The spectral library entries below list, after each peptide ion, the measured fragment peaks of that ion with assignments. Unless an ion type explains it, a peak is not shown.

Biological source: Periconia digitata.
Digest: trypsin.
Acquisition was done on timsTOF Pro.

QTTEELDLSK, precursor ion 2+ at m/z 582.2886
234.139 ... 4 [y2]; 347.231 ... 7 [y3]; 462.247 ... 13 [y4]; 571.230 ... 8 [b5-H2O]; 575.335 ... 40 [y5]; 589.247 ... 11 [b5]; 685.293 ... 6 [b6-NH3]; 686.363 ... 18 [y6-H2O]; 702.334 ... 4 [b6]; 704.376 ... 100 [y6];
799.338 ... 27 [b7-H2O]; 815.414 ... 19 [y7-H2O]; 817.359 ... 4 [b7]; 833.415 ... 58 [y7]; 912.422 ... 6 [b8-H2O]; 916.457 ... 16 [y8-H2O]; 934.464 ... 87 [y8]; 999.475 ... 5 [b9-H2O]; 1017.502 ... 6 [y9-H2O]; 1035.505 ... 26 [y9];
1163.570 ... 81 [p]
ID confidence: high